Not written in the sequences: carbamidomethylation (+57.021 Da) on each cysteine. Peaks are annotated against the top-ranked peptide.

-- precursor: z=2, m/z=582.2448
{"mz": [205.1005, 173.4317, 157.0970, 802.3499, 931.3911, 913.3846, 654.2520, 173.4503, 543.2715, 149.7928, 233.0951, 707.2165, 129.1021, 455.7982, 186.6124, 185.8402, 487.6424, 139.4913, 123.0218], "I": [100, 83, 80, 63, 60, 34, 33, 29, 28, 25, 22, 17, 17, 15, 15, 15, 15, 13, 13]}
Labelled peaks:
- 129.1021: y1-H2O
- 205.1005: a2
- 233.0951: b2
- 543.2715: y5
- 802.3499: y8
- 913.3846: y9-H2O
- 931.3911: y9
Peptide: TMEGSDGHAMK
Estimated confidence: high, 90%
Mods: none
Precursor error: +0.3 ppm
Order taken from the database: T1-M2, G4-D6, G7-K11

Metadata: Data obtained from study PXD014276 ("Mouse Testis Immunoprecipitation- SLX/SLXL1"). The sample originates from Mus musculus. Immunoprecipitation of SLX/SLXL1 from mouse testis lysate followed by mass spectrometry. Testes from wild type, Slx knockout, Slxl1 knockout and double knockout males were compared to identify interacting proteins. Experimental condition: material: testis lysate; treatment: SLX/SLXL1 antibody immunoprecipitation. The enzyme used for digestion was trypsin. Fragmentation technique: HCD.